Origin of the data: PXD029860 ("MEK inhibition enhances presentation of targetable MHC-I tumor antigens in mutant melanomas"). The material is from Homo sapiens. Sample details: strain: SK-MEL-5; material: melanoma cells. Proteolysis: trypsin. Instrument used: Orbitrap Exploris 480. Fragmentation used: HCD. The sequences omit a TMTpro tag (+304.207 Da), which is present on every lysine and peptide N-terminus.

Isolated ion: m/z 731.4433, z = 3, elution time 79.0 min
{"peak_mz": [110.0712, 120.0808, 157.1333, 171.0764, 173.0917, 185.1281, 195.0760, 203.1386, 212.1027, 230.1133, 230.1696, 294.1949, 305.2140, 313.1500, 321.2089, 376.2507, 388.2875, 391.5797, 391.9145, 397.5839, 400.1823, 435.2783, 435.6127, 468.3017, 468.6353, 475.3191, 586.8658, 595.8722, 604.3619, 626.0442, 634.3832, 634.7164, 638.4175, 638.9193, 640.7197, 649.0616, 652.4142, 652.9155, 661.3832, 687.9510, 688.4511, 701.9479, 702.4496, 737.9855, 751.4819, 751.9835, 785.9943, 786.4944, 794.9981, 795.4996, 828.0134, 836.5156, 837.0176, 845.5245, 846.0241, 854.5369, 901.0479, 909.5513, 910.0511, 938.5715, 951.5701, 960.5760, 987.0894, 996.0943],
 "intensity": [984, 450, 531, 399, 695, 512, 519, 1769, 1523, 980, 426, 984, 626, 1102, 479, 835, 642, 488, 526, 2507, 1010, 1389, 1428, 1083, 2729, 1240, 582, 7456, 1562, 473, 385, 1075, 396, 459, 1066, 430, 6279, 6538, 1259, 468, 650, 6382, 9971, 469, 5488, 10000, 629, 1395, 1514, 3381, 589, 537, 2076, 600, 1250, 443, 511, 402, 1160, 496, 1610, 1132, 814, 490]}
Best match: AVEGPKLVVSTQTALA
Confidence in the match: 99%
PTMs: only the fixed ones
Elemental formula: C86[13C]14H172N20[15N]4O29
Calculated monoisotopic mass: 2191.3073 Da
Precursor error: +0.3 ppm
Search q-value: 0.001
From protein: Albumin (ALB, P02769)
Location: 592-607
Species: Bos taurus
Peptide ends: one end was not made by the enzyme
Order taken from the database: P5-K6, T13-A14, L15-A16
Identified fragments: 173.09: int TA, 185.13: y2-H2O, 203.14: y2, 212.10: int TQ-H2O, 230.11: int TQ, 305.21: whole tag, 376.25: b1, 475.32: b2, 586.87: b6-H2O(2+), 595.87: b6(2+), 604.36: b3, 652.41: b7(2+), 652.92: b7(2+)+i, 661.38: b4, 701.95: b8(2+), 702.45: b8(2+)+i, 751.48: b9(2+), 785.99: b10-H2O(2+), 795.00: b10(2+), 836.52: b11-H2O(2+), 845.52: b11(2+), 909.55: b12(2+), 951.57: b13-NH3(2+), 987.09: b14-NH3(2+)